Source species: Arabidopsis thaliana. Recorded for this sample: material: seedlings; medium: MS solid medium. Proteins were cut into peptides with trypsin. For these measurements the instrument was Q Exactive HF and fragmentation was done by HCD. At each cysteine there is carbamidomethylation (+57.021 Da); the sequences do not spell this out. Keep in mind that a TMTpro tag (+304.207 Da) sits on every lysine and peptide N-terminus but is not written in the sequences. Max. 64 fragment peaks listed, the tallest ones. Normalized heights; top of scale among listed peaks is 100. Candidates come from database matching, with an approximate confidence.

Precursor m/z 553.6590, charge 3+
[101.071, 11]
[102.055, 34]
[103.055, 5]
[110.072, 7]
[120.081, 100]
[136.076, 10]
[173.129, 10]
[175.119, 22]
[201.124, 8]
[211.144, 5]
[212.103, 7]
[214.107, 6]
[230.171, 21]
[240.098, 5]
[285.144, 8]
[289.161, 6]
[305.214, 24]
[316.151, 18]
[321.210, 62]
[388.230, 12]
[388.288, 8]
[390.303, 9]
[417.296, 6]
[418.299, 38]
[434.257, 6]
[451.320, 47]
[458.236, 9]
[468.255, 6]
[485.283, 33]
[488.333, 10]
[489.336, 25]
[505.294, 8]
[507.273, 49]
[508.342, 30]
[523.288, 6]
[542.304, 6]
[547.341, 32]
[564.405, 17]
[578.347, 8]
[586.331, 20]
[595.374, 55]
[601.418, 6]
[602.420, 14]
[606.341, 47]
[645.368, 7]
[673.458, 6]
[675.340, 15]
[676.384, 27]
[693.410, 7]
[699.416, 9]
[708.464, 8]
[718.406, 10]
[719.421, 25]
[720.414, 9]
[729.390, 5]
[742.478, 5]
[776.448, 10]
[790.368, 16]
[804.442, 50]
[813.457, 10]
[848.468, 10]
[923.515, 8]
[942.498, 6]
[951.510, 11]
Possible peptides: {"LEEQFISGK": 0.99}
Formula: C63[13C]14H125N13[15N]4O22; Calculated monoisotopic mass: 1657.9536 Da; Mass error: +0.9 ppm; Backbone bonds with an ion: 8 of 8; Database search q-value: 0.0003
Annotation:
[101.071, 11] "Q immonium"
[102.055, 34] "E immonium"
[103.055, 5] "none"
[110.072, 7] "none"
[120.081, 100] "F immonium"
[136.076, 10] "none"
[173.129, 10] "none"
[175.119, 22] "none"
[201.124, 8] "none"
[211.144, 5] "none"
[212.103, 7] "none"
[214.107, 6] "none"
[230.171, 21] "none"
[240.098, 5] "none"
[285.144, 8] "none"
[289.161, 6] "none"
[305.214, 24] "tag ion"
[316.151, 18] "none"
[321.210, 62] "none"
[388.230, 12] "none"
[388.288, 8] "none"
[390.303, 9] "a1"
[417.296, 6] "none"
[418.299, 38] "b1"
[434.257, 6] "none"
[451.320, 47] "y1"
[458.236, 9] "none"
[468.255, 6] "none"
[485.283, 33] "none"
[488.333, 10] "none"
[489.336, 25] "none"
[505.294, 8] "none"
[507.273, 49] "none"
[508.342, 30] "y2"
[523.288, 6] "none"
[542.304, 6] "none"
[547.341, 32] "b2"
[564.405, 17] "none"
[578.347, 8] "y3-NH3"
[586.331, 20] "none"
[595.374, 55] "y3"
[601.418, 6] "none"
[602.420, 14] "none"
[606.341, 47] "none"
[645.368, 7] "none"
[673.458, 6] "none"
[675.340, 15] "none"
[676.384, 27] "b3"
[693.410, 7] "none"
[699.416, 9] "none"
[708.464, 8] "y4"
[718.406, 10] "none"
[719.421, 25] "none"
[720.414, 9] "none"
[729.390, 5] "none"
[742.478, 5] "none"
[776.448, 10] "a4"
[790.368, 16] "none"
[804.442, 50] "b4"
[813.457, 10] "none"
[848.468, 10] "none"
[923.515, 8] "a5"
[942.498, 6] "none"
[951.510, 11] "b5"
Apparently also in the isolation window: SDVLENLTPNVR (3+, m/z 554.31): y1 = 175.119, y3 = 388.230, y4 = 485.283, b2 = 507.273, y5 = 586.331, b3 = 606.341, y6 = 699.416, b4 = 719.421, y7 = 813.457, b5 = 848.468, y8 = 942.498